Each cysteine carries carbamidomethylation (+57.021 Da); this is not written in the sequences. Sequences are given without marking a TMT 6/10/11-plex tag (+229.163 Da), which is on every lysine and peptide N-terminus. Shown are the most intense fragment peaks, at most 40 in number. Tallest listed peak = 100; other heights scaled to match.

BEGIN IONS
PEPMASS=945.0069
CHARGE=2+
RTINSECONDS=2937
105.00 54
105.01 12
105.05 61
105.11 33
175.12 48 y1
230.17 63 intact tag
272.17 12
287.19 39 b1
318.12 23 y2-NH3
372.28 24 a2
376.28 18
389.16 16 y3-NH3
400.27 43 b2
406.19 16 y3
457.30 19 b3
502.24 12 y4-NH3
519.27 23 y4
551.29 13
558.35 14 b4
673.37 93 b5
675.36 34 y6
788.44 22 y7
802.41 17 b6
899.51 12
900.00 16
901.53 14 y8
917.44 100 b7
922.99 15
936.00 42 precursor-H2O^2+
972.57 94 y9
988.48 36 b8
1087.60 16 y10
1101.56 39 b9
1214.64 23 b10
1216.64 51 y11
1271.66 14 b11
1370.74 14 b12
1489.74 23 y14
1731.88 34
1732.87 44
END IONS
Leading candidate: GLGTDEDAIIGVLACR
Assignment confidence: confident
Other possibilities: none in contention
Modified residues: only the fixed ones
Chemical formula: C77[13C]4H138N21[15N]O27S
Monoisotopic mass: 1887.9927 Da
Precursor error: +3.5 ppm
Explained intensity: 75%
Bond coverage: 14 of 15
From protein: Annexin A4 (Anxa4, P55260)
Residues: 29-44
Species: Rattus norvegicus

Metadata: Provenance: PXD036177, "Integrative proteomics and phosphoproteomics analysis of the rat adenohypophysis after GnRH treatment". Species sampled: Rattus norvegicus. Recorded for this sample: material: adenohypophysis; multiplexed conditions: negative control and GnRH (gonadorelin) treated. For digestion, trypsin was used. Instrument: Q Exactive HF (fragmentation by HCD).